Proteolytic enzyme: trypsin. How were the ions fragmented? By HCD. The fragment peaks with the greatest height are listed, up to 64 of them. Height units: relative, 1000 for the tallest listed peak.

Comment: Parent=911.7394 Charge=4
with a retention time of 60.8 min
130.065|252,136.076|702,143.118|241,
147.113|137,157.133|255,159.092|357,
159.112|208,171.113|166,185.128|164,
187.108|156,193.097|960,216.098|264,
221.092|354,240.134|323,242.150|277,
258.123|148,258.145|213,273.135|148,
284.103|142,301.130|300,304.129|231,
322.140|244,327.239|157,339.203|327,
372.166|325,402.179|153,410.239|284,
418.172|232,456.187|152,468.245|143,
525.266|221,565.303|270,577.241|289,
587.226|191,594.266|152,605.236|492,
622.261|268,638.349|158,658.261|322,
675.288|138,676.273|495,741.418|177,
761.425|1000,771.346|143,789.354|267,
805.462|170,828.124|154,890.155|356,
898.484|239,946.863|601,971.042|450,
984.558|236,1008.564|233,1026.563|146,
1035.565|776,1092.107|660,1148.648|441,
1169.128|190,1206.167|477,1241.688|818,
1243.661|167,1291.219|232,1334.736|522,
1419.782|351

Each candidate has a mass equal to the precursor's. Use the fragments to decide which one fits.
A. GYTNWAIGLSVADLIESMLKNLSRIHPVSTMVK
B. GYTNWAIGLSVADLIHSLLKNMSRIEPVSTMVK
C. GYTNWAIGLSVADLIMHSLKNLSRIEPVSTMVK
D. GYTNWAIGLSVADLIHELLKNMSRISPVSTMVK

Answer: A (GYTNWAIGLSVADLIESMLKNLSRIHPVSTMVK). How many b and y ions does each candidate match? 22 for A, 18 for B, 18 for C and 18 for D.

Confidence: 99%
Peak identities:
y1 147.113
y5 565.303
y7 761.425
y8 898.484
y13++ 741.418
y14++ 805.462
y17++ 971.042
y18++ 1035.565
y19++ 1092.107
y20++ 1148.648
y21++ 1206.167
y22++ 1241.688
y22+++ 828.124
y23++ 1291.219
y24++ 1334.736
y24+++ 890.155
y26++ 1419.782
y26+++ 946.863
y27+++ 984.558
b2 221.092
b3 322.140
b5 622.261
y18-H2O++ 1026.563
b3-H2O 304.129
b4-H2O 418.172
b5-NH3 605.236
b6-H2O 675.288
b6-NH3 676.273
b7-NH3 789.354
a2 193.097
a5 594.266
internal-IG-CO 143.118
internal-AI-CO 157.133
internal-SV-CO 159.112
internal-IG 171.113
internal-AI 185.128
internal-SV 187.108
internal-TN 216.098
internal-GLS-H2O 240.134
internal-AIG 242.150
internal-WA 258.123
internal-GLS 258.145
internal-NW-CO 273.135
internal-NW 301.130
internal-NWA 372.166
internal-TNW 402.179
Y immonium 136.076
W immonium 159.092